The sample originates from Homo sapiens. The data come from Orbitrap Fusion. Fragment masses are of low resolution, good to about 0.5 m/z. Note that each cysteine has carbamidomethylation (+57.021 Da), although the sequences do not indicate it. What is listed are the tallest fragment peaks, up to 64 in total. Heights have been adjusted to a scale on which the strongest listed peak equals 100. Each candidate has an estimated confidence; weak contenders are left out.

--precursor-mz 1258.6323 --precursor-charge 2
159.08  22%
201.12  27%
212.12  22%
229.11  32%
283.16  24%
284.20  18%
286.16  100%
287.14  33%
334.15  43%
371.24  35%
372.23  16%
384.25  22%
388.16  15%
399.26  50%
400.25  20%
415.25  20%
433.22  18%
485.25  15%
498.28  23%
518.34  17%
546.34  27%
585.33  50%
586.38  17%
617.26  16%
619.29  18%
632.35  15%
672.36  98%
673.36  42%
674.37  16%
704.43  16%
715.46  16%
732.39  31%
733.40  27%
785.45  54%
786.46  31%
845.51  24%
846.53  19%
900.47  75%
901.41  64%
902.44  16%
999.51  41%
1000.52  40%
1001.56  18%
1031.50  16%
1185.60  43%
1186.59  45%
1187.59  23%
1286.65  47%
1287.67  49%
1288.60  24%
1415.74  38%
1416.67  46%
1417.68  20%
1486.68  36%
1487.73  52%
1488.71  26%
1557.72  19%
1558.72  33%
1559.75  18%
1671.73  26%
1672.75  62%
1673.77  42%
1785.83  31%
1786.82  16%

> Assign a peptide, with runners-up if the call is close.
DLGIFWLNAAETWVDISSNTAGK[Label:13C(6)15N(2)]
Probability: 99%

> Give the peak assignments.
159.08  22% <immonium W>
201.12  27% <a2>
212.12  22% <y2>
229.11  32% <b2>
283.16  24% <y3>
284.20  18% <?>
286.16  100% <b3>
287.14  33% <?>
334.15  43% <?>
371.24  35% <a4>
372.23  16% <?>
384.25  22% <y4>
388.16  15% <?>
399.26  50% <b4>
400.25  20% <?>
415.25  20% <?>
433.22  18% <?>
485.25  15% <?>
498.28  23% <y5>
518.34  17% <a5>
546.34  27% <b5>
585.33  50% <y6>
586.38  17% <y6 isotope>
617.26  16% <?>
619.29  18% <?>
632.35  15% <?>
672.36  98% <y7>
673.36  42% <y7 isotope>
674.37  16% <?>
704.43  16% <a6>
715.46  16% <?>
732.39  31% <b6>
733.40  27% <?>
785.45  54% <y8>
786.46  31% <y8 isotope>
845.51  24% <b7>
846.53  19% <?>
900.47  75% <y9>
901.41  64% <?>
902.44  16% <?>
999.51  41% <y10>
1000.52  40% <?>
1001.56  18% <?>
1031.50  16% <?>
1185.60  43% <y11>
1186.59  45% <?>
1187.59  23% <?>
1286.65  47% <y12>
1287.67  49% <?>
1288.60  24% <?>
1415.74  38% <y13>
1416.67  46% <?>
1417.68  20% <?>
1486.68  36% <y14>
1487.73  52% <?>
1488.71  26% <?>
1557.72  19% <y15>
1558.72  33% <?>
1559.75  18% <?>
1671.73  26% <y16>
1672.75  62% <?>
1673.77  42% <?>
1785.83  31% <?>
1786.82  16% <?>

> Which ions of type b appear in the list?
b2, b3, b4, b5, b6 and b7.

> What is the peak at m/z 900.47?
The identity of the m/z 900.47 peak is y9: the last 9 residues (DISSNTAGK), charge 1+.